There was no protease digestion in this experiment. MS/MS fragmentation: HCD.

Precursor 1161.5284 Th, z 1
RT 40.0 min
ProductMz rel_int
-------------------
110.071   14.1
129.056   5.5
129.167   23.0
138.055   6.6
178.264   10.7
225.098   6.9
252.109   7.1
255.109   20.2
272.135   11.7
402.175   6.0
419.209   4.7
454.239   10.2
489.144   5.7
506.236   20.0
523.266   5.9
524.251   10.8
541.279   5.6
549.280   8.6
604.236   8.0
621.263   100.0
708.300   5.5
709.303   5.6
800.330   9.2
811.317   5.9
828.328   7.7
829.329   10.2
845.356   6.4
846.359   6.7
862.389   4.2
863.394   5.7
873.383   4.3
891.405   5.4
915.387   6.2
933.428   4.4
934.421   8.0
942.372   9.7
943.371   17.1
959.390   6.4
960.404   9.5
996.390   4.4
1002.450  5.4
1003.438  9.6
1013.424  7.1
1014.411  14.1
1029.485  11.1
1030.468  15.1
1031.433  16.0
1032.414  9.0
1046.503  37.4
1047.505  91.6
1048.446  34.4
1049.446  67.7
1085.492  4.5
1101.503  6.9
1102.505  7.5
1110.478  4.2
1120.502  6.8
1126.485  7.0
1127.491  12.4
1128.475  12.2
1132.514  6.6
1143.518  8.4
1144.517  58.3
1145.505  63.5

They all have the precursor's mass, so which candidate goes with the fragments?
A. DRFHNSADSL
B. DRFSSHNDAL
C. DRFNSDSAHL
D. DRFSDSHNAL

Option D: DRFSDSHNAL.

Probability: 99%
Identified fragments: {"imm H": 110.071, "b2": 272.135, "b3": 419.209, "y4": 454.239, "b4": 506.236, "y5-H2O": 523.266, "y5-NH3": 524.251, "y5": 541.279, "b5-NH3": 604.236, "b5": 621.263, "b6": 708.300, "b7-NH3": 828.328, "b7": 845.356, "b7 iso1": 846.359, "y8-NH3": 873.383, "b8-NH3": 942.372, "b8": 959.390, "b9-NH3": 1013.424, "y9-NH3": 1029.485, "y9": 1046.503, "precursor-H2O": 1143.518, "precursor-NH3": 1144.517}